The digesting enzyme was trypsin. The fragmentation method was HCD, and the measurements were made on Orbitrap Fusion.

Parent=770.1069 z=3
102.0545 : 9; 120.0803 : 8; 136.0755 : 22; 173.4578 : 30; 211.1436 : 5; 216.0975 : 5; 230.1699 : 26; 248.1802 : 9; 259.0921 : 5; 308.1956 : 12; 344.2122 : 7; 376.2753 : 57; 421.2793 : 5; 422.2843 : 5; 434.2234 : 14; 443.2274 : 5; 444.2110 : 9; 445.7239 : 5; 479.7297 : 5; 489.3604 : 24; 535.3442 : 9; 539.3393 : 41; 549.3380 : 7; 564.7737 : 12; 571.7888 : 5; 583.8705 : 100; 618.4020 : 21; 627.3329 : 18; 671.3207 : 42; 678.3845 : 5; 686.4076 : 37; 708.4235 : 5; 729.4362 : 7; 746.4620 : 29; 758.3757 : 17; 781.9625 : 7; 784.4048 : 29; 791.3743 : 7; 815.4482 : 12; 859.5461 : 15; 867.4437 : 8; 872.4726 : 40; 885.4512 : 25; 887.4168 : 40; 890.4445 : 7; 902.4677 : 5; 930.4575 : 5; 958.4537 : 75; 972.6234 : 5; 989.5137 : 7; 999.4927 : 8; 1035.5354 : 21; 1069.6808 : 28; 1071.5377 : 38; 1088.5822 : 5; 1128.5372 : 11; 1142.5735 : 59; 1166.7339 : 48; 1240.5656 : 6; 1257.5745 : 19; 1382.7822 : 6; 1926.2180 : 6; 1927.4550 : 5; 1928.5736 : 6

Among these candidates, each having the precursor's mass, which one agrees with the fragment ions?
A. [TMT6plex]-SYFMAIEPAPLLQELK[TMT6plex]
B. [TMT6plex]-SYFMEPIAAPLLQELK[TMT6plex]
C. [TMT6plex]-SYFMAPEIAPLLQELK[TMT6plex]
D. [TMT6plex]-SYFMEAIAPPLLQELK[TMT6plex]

D - [TMT6plex]-SYFMEAIAPPLLQELK[TMT6plex].

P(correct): 0.99
Assignments:
y8 2+	583.8705
b6	958.4537
b8	1142.5735
y1	376.2753
y8	1166.7339
b5	887.4168
b7	1071.5377
y4	746.4620
y7	1069.6808
whole tag	230.1699
y2	489.3604
imm Y	136.0755
y3	618.4020
b3	627.3329
b4	758.3757
y5	859.5461
int(PPL)	308.1956
imm E	102.0545
y7 2+	535.3442
imm F	120.0803
int(PPLLQ)	549.3380
y4-NH3	729.4362
int(PL)	211.1436
a6	930.4575
y6	972.6234
int(PPLL)	421.2793
int(PPLLQE)	678.3845